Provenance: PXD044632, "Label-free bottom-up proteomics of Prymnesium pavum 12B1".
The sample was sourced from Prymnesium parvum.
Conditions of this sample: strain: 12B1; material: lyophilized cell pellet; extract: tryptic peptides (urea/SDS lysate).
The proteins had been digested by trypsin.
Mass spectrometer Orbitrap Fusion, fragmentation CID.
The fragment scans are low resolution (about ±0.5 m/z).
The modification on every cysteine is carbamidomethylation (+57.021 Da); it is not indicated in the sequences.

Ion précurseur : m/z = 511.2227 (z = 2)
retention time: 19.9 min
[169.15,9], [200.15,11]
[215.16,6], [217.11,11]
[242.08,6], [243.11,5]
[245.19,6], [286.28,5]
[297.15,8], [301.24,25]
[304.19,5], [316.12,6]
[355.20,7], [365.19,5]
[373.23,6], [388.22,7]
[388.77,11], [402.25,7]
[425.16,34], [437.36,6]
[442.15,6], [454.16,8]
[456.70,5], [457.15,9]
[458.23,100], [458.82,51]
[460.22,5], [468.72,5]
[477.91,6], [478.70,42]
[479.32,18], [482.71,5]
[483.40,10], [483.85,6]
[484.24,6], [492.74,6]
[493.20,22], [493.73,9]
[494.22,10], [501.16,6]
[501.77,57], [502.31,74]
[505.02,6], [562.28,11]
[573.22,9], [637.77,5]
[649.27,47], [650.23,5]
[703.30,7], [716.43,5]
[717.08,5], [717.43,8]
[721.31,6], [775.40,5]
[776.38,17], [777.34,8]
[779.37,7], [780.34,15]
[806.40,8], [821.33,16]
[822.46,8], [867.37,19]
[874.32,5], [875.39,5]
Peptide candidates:
1) GPSMSCTPGK, 0.99
Modifications: only the fixed ones
Chemical formula: C40H68N12O15S2
Calculated monoisotopic mass: 1020.4369 Da
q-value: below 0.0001
Source protein: Lysine 2,3-aminomutase (AB1Y20_007587, A0AB34IVN3)
Organism: Prymnesium parvum
Measured neutral mass: 1020.431 Da
Residues the ladder does not order: P8-G9
Explained peaks:
b(3): 242.08
y(3): 301.24
b(4)-H2O: 355.20
b(4): 373.23
y(4): 402.25
y(8)-H2O++: 425.16
b(5)-H2O: 442.15
b(5): 460.22
y(9)++: 482.71
parent-H2O++: 502.31
y(5): 562.28
y(6): 649.27
y(6) M+1: 650.23
b(7)-H2O: 703.30
b(7): 721.31
y(7): 780.34
y(8): 867.37
b(9): 875.39